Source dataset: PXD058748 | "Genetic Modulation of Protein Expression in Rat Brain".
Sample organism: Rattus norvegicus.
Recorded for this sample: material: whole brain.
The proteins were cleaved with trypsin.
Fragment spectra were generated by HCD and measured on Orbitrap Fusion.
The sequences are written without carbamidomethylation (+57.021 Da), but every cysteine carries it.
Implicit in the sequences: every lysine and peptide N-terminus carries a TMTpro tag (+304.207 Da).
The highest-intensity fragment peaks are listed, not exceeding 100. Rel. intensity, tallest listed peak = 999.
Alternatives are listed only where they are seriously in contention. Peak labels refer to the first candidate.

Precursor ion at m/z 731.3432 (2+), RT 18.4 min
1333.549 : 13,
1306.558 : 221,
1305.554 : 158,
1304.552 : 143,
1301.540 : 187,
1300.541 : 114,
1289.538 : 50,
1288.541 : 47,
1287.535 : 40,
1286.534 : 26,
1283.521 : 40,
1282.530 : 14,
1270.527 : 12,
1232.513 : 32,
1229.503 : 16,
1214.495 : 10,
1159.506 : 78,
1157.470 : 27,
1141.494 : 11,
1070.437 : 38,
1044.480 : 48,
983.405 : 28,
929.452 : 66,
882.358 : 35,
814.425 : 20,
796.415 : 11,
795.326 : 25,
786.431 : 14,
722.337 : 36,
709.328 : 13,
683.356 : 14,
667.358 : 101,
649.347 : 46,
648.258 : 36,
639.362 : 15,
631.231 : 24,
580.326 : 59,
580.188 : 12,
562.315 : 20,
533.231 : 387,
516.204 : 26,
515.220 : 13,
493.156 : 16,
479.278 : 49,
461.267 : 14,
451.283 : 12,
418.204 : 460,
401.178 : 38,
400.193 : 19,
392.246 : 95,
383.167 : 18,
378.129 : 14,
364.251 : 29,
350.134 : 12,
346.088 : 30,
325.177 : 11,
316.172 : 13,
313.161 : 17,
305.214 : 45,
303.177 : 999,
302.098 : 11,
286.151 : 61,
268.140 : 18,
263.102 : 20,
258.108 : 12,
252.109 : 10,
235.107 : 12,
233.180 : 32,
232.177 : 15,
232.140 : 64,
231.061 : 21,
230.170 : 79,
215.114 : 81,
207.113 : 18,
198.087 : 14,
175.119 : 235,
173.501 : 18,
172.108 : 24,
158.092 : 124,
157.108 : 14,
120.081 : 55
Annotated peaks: 120.081: imm. F, 157.108: y1-18, 158.092: y1-17, 175.119: y1, 207.113: internal-SF-28, 215.114: y2-17, 231.061: internal-DD, 232.140: y2, 235.107: internal-SF, 263.102: internal-FD, 286.151: y3-17, 302.098: internal-DDA, 303.177: y3, 305.214: intact tag, 346.088: internal-DDD, 350.134: internal-SFD, 364.251: a1, 378.129: internal-FDD, 392.246: b1, 400.193: y4-18, 401.178: y4-17, 418.204: y4, 451.283: a2, 461.267: b2-18, 479.278: b2, 493.156: internal-FDDD, 515.220: y5-18, 516.204: y5-17, 533.231: y5, 562.315: b3-18, 580.326: b3, 631.231: y6-17, 639.362: a4, 648.258: y6, 649.347: b4-18, 667.358: b4, 722.337: prec-18^2, 786.431: a5, 795.326: y7, 796.415: b5-18, 814.425: b5, 882.358: y8, 929.452: b6, 983.405: y9, 1044.480: b7, 1070.437: y10, 1141.494: b8-18, 1159.506: b8
Peptide: SSTSFDDDAGR (prob. 99%)
Mods: only the fixed ones | Error: +1.0 ppm | Bonds covered: 10 of 10 | Protein match: Protein piccolo (Pclo, Q9JKS6) | Protein's organism: Rattus norvegicus | Residues the ladder does not order: none